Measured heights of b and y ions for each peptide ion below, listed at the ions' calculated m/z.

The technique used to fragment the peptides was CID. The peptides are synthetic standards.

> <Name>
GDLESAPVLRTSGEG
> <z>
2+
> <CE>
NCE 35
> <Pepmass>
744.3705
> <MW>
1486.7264
m/z	intensité %	attribution
262.103	1	y3
286.140	2	b3
349.135	2	y4
409.722	2	y8²⁺
415.182	4	b4
450.183	3	y5
458.248	2	y9²⁺
502.214	3	b5
519.783	2	b10²⁺
537.283	3	y11²⁺
570.306	2	b11²⁺
573.251	33	b6
601.804	3	y12²⁺
606.284	20	y6
613.822	4	b12²⁺
642.333	4	b13²⁺
658.346	8	y13²⁺
670.304	7	b7
706.854	37	b14²⁺
715.860	4	y14²⁺
719.368	13	y7
769.373	5	b8
818.437	2	y8
882.457	10	b9
915.489	100	y9
986.527	12	y10
1038.558	8	b10
1073.559	17	y11
1139.605	5	b11
1202.601	2	y12
1226.638	8	b12
1283.659	3	b13
1315.685	2	y13
//

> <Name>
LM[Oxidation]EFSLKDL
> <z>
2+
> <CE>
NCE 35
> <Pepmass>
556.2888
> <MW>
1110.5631
m/z	intensité %	attribution
244.658	1	y4²⁺
247.129	20	y2
261.127	56	b2
375.224	100	y3
390.169	13	b3
426.229	2	y7²⁺
433.228	7	b7²⁺
488.308	13	y4
490.742	90	b8²⁺
499.747	20	y8²⁺
537.238	23	b4
575.340	23	y5
624.270	6	b5
722.408	23	y6
737.354	24	b6
851.451	79	y7
865.449	21	b7
980.476	14	b8
998.486	8	y8
//

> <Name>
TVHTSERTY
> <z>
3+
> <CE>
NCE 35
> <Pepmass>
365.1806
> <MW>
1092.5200
m/z	intensité %	attribution
182.081	11	y1
201.123	11	b2
220.119	5	y3²⁺
263.635	5	b5²⁺
283.129	7	y2
328.156	9	y5²⁺
338.182	33	b3
378.680	11	y6²⁺
406.206	9	b7²⁺
439.230	22	y3
447.209	82	y7²⁺
456.730	16	b8²⁺
496.743	100	y8²⁺
568.273	20	y4
655.305	7	y5
756.352	7	y6
//

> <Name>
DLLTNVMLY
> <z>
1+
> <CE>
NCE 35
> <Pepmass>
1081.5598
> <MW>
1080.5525
m/z	intensité %	attribution
342.202	1	b3
426.206	2	y3
525.274	2	y4
557.293	2	b5
639.317	20	y5
656.361	27	b6
740.365	1	y6
787.402	40	b7
853.449	4	y7
900.486	100	b8
//

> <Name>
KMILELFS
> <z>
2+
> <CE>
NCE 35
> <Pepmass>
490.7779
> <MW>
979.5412
m/z	intensité %	attribution
253.118	36	y2
260.143	4	b2
364.722	4	b6²⁺
366.202	39	y3
373.227	23	b3
438.257	73	b7²⁺
486.311	4	b4
608.329	18	y5
615.353	77	b5
721.413	4	y6
728.438	80	b6
875.506	100	b7
//

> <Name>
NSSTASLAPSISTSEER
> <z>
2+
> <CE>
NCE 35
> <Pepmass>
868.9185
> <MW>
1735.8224
m/z	intensité %	attribution
520.236	2	y4
548.231	1	b6
621.284	2	y5
661.315	5	b7
708.316	11	y6
732.352	17	b8
768.381	1	y15²⁺
821.400	1	y7
908.432	1	y8
1005.485	100	y9
1029.521	4	b11
1076.522	47	y10
1189.606	7	y11
1276.638	9	y12
1347.675	4	y13
//

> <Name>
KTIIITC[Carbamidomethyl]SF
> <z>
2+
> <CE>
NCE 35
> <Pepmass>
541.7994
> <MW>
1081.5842
m/z	intensité %	attribution
166.086	7	y1
230.150	2	b2
253.118	7	y2
343.234	6	b3
413.149	16	y3
456.318	32	b4
459.260	17	b8²⁺
514.197	95	y4
569.402	100	b5
627.281	27	y5
670.450	15	b6
740.365	10	y6
830.480	11	b7
853.449	2	y7
917.512	19	b8
954.496	5	y8
//

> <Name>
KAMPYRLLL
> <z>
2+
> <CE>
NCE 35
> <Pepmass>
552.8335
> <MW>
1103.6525
m/z	intensité %	attribution
200.139	4	b2
245.186	1	y2
296.152	4	b5²⁺
331.180	11	b3
374.202	2	b6²⁺
387.747	7	y6²⁺
430.744	4	b7²⁺
453.267	9	y7²⁺
487.286	43	b8²⁺
514.371	2	y4
677.434	4	y5
747.397	2	b6
774.487	100	y6
860.481	2	b7
905.528	38	y7
973.565	2	b8
976.565	42	y8
//

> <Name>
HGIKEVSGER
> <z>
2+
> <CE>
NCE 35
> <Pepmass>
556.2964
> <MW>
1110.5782
m/z	intensité %	attribution
175.119	8	y1
195.088	12	b2
308.172	11	b3
361.183	3	y3
402.714	6	y7²⁺
436.267	5	b4
448.215	9	y4
459.256	6	y8²⁺
469.241	4	b9²⁺
487.767	35	y9²⁺
547.283	100	y5
664.378	5	b6
676.326	25	y6
804.421	42	y7
917.505	24	y8
937.474	9	b9
974.527	14	y9
//

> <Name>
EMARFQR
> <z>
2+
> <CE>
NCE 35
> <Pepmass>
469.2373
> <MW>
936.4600
m/z	intensité %	attribution
175.119	18	y1
244.618	4	b4²⁺
303.178	9	y2
339.196	4	y5²⁺
404.716	100	y6²⁺
450.246	27	y3
488.229	4	b4
635.297	4	b5
763.356	27	b6
//

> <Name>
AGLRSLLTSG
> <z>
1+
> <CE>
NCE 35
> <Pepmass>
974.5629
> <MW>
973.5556
m/z	intensité %	attribution
398.251	87	b4
485.283	39	b5
490.287	4	y5
577.319	17	y6
598.367	52	b6
711.451	100	b7
733.420	48	y7
812.499	48	b8
846.504	61	y8
899.531	70	b9
903.526	22	y9
//

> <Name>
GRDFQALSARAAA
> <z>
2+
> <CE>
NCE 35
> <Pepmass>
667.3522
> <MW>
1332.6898
m/z	intensité %	attribution
214.130	5	b2
232.129	10	y3
329.157	28	b3
330.195	5	y7²⁺
338.164	2	b6²⁺
365.714	2	y8²⁺
388.230	8	y4
394.706	3	b7²⁺
429.743	2	y9²⁺
438.222	4	b8²⁺
459.267	21	y5
473.741	4	b9²⁺
476.225	8	b4
503.277	2	y10²⁺
546.299	49	y6
551.791	100	b10²⁺
560.791	8	y11²⁺
587.310	30	b11²⁺
604.284	20	b5
622.828	47	b12²⁺
638.841	6	y12²⁺
659.383	61	y7
675.321	10	b6
730.421	55	y8
788.405	40	b7
858.479	28	y9
875.437	18	b8
946.474	15	b9
1005.548	75	y10
1102.575	14	b10
1120.575	45	y11
//